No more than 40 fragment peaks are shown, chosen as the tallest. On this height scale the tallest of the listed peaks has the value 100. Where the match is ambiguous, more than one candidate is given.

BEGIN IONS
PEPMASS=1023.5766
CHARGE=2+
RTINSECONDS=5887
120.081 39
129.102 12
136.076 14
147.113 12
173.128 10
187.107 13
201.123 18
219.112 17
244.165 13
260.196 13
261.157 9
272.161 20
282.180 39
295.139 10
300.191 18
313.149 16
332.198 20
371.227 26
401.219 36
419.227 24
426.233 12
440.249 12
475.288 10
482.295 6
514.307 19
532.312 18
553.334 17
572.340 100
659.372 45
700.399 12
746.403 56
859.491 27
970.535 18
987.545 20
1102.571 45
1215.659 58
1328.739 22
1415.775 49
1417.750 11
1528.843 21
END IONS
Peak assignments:
y_1 +K	147.113
y_2 +L	260.196
y_4 +SQ	475.288
y_5 +P	572.340
y_6 +S	659.372
y_7 +S	746.403
y_8 +L	859.491
y_9 +Q	987.545
y_10 +D	1102.571
y_11 +L	1215.659
y_12 +L	1328.739
y_13 +S	1415.775
y_14 +L	1528.843
b_2 +VS	187.107
b_3 +L	300.191
b_4 +A	371.227
y_1-H2O	129.102
b_3-H2O	282.180
b_7-H2O	700.399
internal-SL-CO	173.128
internal-SL	201.123
internal-AF	219.112
internal-FL	261.157
internal-SLA	272.161
internal-PSQ-H2O	295.139
internal-PSQ	313.149
internal-LAF	332.198
internal-SLAF	419.227
internal-PSQL	426.233
F immonium	120.081
Match: VSLAFLSLLDQLSSPSQLK - very high, 99%
Monoisotopic mass: 2045.1409 Da | Precursor mass error: -1.1 ppm | Explained intensity: 83% | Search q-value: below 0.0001 | Protein: LD25466p (Dmel\CG5776, Q9VK63) | Protein's organism: Drosophila melanogaster | Neutral mass: 2045.139 Da | Residues the ladder does not order: V1-S2, S16-Q17

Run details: Biological source: Drosophila melanogaster. Proteins were subjected to digestion with trypsin. Which instrument and fragmentation? Q Exactive and HCD.